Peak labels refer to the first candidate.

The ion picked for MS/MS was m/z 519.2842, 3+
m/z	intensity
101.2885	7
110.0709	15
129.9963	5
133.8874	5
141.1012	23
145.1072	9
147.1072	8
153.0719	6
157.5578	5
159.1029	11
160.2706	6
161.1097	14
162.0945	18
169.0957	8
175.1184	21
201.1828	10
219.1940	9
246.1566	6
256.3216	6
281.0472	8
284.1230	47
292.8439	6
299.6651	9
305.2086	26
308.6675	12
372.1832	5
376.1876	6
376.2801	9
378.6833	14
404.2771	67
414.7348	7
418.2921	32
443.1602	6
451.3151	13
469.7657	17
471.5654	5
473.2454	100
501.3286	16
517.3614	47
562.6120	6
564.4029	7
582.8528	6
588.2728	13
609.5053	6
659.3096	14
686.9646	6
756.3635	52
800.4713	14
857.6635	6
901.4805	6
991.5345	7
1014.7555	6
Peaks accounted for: internal PA-CO 141.1012, internal PA 169.0957, y1 175.1184, internal PAD 284.1230, cleaved tag 305.2086, y3 376.1876, a1 376.2801, y7++ 378.6833, b1 404.2771, y4 473.2454, b2 517.3614, y5 588.2728, y6 659.3096, y7 756.3635, b5 800.4713
Possible peptides:
#1 (itraq8)-VIPADPADPNSR (confidence 0.99)
Theoretical neutral mass: 1554.8309 Da; Precursor mass error: -0.1 ppm; Observed mass: 1554.831 Da; Residues whose order the peaks leave open: P3-D5, N10-S11

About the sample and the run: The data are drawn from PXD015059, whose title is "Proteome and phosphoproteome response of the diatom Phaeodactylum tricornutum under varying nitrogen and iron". The biological source of the sample is Phaeodactylum tricornutum. Experimental condition: material: cells; fraction: fraction 2. Mass spectrometer: LTQ Orbitrap Velos.